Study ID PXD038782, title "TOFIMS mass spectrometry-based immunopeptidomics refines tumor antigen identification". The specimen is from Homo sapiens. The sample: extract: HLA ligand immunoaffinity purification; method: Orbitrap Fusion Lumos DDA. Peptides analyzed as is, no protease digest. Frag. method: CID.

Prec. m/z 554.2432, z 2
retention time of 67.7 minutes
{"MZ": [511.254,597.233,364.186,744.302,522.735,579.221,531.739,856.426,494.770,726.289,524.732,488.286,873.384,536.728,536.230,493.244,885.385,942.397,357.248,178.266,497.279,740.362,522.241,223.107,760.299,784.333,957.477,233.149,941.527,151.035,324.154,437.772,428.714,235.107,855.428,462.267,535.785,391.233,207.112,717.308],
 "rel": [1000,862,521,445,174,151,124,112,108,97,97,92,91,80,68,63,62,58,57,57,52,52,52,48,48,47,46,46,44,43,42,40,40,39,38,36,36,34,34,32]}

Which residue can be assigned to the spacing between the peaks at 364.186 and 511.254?
gap=147.068; residue=phenylalanine (F); residue mass=147.068

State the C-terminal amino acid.
Phenylalanine, F.

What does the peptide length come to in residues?
The peptide has 9 residues.

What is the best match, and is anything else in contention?
GYM[Oxidation]TQFPTF (prob. 99%)

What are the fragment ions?
y(3) at 364.186, y(4)-H2O at 493.244, y(4) at 511.254, parent-CH4SO++ at 522.241, b(5)-H2O at 579.221, b(5) at 597.233, b(6)-H2O at 726.289, y(6) at 740.362, b(6) at 744.302, b(8) at 942.397